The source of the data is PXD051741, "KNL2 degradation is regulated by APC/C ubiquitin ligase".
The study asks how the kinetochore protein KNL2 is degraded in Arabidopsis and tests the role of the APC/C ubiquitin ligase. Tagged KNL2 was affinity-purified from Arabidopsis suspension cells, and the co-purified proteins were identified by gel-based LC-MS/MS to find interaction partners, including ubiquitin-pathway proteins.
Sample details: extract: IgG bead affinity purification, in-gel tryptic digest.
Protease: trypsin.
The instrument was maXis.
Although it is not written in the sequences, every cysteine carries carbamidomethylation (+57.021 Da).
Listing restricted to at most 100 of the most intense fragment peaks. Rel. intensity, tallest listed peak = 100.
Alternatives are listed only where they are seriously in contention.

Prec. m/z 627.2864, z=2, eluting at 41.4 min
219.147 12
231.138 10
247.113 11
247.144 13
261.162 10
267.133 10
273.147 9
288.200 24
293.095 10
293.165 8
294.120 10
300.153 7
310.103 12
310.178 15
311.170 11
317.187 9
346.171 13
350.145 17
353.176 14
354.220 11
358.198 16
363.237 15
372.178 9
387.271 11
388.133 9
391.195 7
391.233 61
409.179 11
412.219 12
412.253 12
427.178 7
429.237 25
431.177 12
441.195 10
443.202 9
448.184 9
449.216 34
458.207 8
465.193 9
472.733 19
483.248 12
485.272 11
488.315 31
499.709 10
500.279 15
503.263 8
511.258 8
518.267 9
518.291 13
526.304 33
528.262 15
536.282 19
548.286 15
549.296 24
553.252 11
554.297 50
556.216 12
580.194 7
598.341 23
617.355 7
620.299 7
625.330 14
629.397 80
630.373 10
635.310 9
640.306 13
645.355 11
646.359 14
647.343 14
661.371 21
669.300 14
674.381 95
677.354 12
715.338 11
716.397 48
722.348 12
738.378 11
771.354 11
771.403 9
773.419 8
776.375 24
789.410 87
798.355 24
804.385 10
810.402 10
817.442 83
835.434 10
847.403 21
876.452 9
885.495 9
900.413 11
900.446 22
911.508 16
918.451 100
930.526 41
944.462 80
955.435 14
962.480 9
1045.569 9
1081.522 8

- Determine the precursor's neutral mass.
  It comes to 1252.558 Da, via (m/z − 1.00728) × 2.

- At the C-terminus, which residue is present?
  Arginine (R).

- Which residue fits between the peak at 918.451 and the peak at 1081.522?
  gap=163.071; residue=tyrosine (Y); residue mass=163.063

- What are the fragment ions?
  m/z 288.200: y2
m/z 488.315: y4
m/z 617.355: y5
m/z 674.381: y6
m/z 789.410: y7
m/z 918.451: y8
m/z 1081.522: y9
m/z 580.194: b5
m/z 771.403: y7-H2O
m/z 900.446: y8-H2O

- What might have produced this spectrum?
  DGYEDGESILR 99%

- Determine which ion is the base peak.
  m/z 918.451 is labelled y8, which refers to the last 8 residues (EDGESILR), charge 1+.

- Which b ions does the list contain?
  b5.

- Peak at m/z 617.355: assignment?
  The ion y5 accounts for m/z 617.355: the last 5 residues (ESILR), charge 1+.